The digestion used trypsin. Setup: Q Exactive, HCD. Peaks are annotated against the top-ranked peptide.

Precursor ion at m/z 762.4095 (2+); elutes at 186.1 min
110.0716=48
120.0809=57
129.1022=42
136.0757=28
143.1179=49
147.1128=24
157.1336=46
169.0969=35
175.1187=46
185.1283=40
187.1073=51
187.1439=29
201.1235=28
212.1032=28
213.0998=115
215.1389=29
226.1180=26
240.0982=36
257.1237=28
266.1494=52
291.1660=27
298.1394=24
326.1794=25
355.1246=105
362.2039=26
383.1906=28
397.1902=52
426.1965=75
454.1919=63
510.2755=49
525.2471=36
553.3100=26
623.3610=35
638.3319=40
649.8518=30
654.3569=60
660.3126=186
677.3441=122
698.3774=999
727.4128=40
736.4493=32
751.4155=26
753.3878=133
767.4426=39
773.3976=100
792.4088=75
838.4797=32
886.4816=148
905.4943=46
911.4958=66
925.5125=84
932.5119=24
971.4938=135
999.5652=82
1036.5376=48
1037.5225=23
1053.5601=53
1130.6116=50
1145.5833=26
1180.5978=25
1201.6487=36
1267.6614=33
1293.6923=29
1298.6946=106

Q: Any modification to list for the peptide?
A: No.

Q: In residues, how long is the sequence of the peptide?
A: Length: 14 residues.

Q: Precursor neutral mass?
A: Take the m/z, subtract 1.00728, multiply what remains by 2, and you get 1522.804 Da.

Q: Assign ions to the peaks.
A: 169.0969 [internal AP], 175.1187 [y1], 226.1180 [b3], 266.1494 [internal APP], 397.1902 [internal PPAM], 510.2755 [internal PPAMI], 525.2471 [b6], 623.3610 [internal PPAMIL], 638.3319 [b7], 649.8518 [y11++], 660.3126 [y5], 698.3774 [y12++], 751.4155 [b8], 773.3976 [y6], 886.4816 [y7], 999.5652 [y8], 1130.6116 [y9], 1201.6487 [y10], 1298.6946 [y11]

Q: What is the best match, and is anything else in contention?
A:
* GAPPAMILLPEQMR (confident, 99%)

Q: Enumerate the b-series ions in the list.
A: b3, b6, b7 and b8.